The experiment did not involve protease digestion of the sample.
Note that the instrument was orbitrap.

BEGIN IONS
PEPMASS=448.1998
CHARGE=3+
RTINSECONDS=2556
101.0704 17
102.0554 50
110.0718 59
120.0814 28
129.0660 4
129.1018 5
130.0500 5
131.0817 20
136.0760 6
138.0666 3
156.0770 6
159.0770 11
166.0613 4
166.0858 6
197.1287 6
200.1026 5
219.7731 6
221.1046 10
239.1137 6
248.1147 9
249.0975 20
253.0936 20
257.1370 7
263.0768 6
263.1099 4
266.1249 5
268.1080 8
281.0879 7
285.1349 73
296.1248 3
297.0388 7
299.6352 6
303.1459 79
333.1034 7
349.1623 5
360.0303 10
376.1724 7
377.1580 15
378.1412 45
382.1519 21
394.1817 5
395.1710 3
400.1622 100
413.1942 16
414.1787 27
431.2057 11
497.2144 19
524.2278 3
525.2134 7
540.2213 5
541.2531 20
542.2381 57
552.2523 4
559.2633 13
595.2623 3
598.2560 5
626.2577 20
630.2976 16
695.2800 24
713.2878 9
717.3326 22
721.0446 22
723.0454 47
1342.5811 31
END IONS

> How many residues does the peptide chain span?
The peptide has 11 residues.

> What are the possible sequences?
  FHDPESAQQHF: 99%

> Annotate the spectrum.
b3 400.16
y2 303.15
b2 285.13
H immonium 110.07
y4-NH3 542.24
E immonium 102.06
prec 1342.58
F immonium 120.08
y3-NH3 414.18
b6-H2O 695.28
y6 717.33
b3-H2O 382.15
y4-H2O 541.25
internal SA-CO 131.08
internal HD 253.09
b5 626.26
b4 497.21
Q immonium 101.07
y3-H2O 413.19
y5 630.30
y4 559.26
internal SA 159.08
y3 431.21
b6 713.29
a2 257.14
y1 166.09
internal QH 266.12
y10^2+ 598.26
internal AQ 200.10
internal QQH 394.18

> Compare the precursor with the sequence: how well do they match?
The mass error is +2.8 ppm, as the calculated m/z is 448.1985.

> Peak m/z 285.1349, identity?
mz=285.1349; ion=b2; description=the first 2 residues (FH), charge 1+